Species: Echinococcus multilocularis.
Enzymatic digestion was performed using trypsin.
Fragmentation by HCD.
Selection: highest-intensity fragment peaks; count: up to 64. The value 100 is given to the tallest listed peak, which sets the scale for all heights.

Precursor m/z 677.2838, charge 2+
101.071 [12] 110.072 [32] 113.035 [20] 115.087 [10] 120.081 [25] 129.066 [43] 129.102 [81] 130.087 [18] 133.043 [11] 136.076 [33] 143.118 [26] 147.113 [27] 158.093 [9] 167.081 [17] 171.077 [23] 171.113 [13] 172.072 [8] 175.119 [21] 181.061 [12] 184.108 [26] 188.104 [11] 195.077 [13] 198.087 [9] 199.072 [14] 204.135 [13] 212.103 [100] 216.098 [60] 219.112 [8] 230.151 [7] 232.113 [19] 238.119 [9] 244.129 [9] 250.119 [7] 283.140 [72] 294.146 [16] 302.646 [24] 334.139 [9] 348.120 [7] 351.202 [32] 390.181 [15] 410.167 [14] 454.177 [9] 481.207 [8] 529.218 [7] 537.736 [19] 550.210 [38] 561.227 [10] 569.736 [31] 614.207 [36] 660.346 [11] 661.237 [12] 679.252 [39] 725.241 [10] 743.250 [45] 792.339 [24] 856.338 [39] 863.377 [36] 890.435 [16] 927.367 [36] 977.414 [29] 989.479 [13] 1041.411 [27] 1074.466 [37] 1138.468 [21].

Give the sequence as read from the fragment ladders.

Since the precursor at m/z 677.2838 has charge 2+, its neutral mass is 1352.553 Da.

Take water plus a proton (19.018) as the start and read the y series from the C-terminus:
y1 147.113: +128.095 = K
y2 294.146: +147.033 = M(+15.99)
y3 454.177: +160.031 = C(+57.02)
y4 614.207: +160.030 = C(+57.02)
y5 743.250: +129.043 = E
y6 856.338: +113.088 = L/I
y7 927.367: +71.029 = A
y8 1041.411: +114.044 = N
y9 1138.468: +97.057 = P
Gap between the last y ion and the whole peptide (MH+): 215.09 = perhaps N + T, or Q + S (order unknown)

That gives [gap 215.09]PNALEC(+57.02)C(+57.02)M(+15.99)K; these steps do not settle the rest. Leu and Ile weigh the same, so both are written L.

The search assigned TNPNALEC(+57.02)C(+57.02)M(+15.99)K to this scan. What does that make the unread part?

Gap 215.09 -> TN (215.091)
Calculated mass 1352.552 Da; observed 1352.553 Da.

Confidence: 99%
Peak annotations:
129.102 → y1-H2O+
130.087 → y1-NH3+
133.043 → C(cam) immonium
147.113 → y1+
188.104 → a2+
198.087 → b2-H2O+
199.072 → b2-NH3+
216.098 → b2+
230.151 → y2-CH4SO+
283.140 → PNA internal
294.146 → y2+
390.181 → y3-CH4SO+
410.167 → b4-NH3+
454.177 → y3+
481.207 → b5-NH3+
537.736 → y9-CH4SO++
550.210 → y4-CH4SO+
561.227 → y9-NH3++
569.736 → y9++
614.207 → y4+
679.252 → y5-CH4SO+
725.241 → y5-H2O+
743.250 → y5+
792.339 → y6-CH4SO+
856.338 → y6+
863.377 → y7-CH4SO+
927.367 → y7+
977.414 → y8-CH4SO+
1041.411 → y8+
1074.466 → y9-CH4SO+
1138.468 → y9+